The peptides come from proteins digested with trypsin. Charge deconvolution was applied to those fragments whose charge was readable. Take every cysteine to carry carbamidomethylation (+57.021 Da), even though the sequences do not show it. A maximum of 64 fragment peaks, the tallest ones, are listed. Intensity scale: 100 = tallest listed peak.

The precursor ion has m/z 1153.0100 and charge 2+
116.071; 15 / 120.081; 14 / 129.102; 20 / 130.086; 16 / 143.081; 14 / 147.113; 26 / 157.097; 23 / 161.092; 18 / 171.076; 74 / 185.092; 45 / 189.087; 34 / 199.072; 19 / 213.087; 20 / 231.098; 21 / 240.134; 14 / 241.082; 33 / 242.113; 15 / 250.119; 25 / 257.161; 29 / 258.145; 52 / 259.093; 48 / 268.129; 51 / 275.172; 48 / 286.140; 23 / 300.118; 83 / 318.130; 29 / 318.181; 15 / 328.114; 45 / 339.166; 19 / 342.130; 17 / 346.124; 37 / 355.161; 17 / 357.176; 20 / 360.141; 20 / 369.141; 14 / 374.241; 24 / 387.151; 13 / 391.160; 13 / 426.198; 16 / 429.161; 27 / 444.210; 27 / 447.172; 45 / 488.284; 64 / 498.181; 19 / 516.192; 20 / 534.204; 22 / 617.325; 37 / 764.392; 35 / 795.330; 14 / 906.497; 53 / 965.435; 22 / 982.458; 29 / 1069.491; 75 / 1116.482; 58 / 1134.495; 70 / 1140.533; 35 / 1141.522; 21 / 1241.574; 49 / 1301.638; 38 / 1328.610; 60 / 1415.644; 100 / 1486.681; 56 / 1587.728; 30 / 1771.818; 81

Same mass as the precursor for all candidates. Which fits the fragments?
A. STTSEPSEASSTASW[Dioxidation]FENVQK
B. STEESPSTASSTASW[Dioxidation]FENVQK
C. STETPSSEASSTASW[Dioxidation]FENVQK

Choice B (STEESPSTASSTASW[Dioxidation]FENVQK).

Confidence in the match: probable
Peak annotations: 120.081: immonium F; 129.102: y1-H2O+; 130.086: y1-NH3+; 147.113: y1+; 157.097: int SP-CO; 161.092: a2+; 171.076: b2-H2O+; 185.092: int SP; 189.087: b2+; 213.087: int TE-H2O; 231.098: int TE; 241.082: int EE-H2O; 257.161: y2-H2O+; 258.145: y2-NH3+; 259.093: int EE; 268.129: int PST-H2O; 275.172: y2+; 286.140: int PST; 300.118: b3-H2O+; 318.130: b3+; 328.114: int EES-H2O; 342.130: int TEE-H2O; 346.124: int EES; 357.176: int PSTA; 360.141: int TEE; 374.241: y3+; 391.160: int FEN; 429.161: b4-H2O+; 444.210: int PSTAS; 447.172: b4+; 488.284: y4+; 516.192: b5-H2O+; 534.204: b5+; 617.325: y5+; 764.392: y6+; 965.435: y7-NH3+; 982.458: y7+; 1069.491: y8+; 1140.533: y9+; 1241.574: y10+; 1328.610: y11+; 1415.644: y12+; 1486.681: y13+; 1587.728: y14+; 1771.818: y16+